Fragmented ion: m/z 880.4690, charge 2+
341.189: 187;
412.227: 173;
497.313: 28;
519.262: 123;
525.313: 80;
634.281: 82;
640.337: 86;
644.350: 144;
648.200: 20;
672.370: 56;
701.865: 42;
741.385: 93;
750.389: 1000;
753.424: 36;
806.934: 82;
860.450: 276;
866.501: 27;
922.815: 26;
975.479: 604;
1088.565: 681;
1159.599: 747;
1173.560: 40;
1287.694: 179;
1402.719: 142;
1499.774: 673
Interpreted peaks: 634.281: y6, 860.450: y8 +LI, 975.479: y9 +D, 1088.565: y10 +I, 1159.599: y11 +A, 1287.694: y12 +K, 644.350: y12++, 1402.719: y13 +D, 701.865: y13++, 1499.774: y14 +P, 750.389: y14++, 806.934: y15++ +L, 672.370: b6, 741.385: b14-NH3++
Top candidate: FLPDKAIDLIDEAGSR
Conf.: 99%
PTMs: none
Elemental formula: C78H126N20O26
Monoisotopic mass: 1758.9152 Da
Precursor error: +4.7 ppm
Share of listed intensity explained: 85%
Bonds covered: 9 of 15
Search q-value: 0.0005
Precursor neutral mass: 1758.923 Da
Stretches of unproven order: D11-R16

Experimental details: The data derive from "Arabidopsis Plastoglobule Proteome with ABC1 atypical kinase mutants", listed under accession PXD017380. Material from Arabidopsis thaliana was analysed. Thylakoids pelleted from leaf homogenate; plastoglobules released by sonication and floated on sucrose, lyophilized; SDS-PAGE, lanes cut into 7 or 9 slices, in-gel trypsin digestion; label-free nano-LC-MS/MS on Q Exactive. Experimental condition: strain: Col-0; time: 2.5 weeks growth; medium: soil, 16 hour photoperiod. The digest was prepared with trypsin. These spectra were measured on Q Exactive.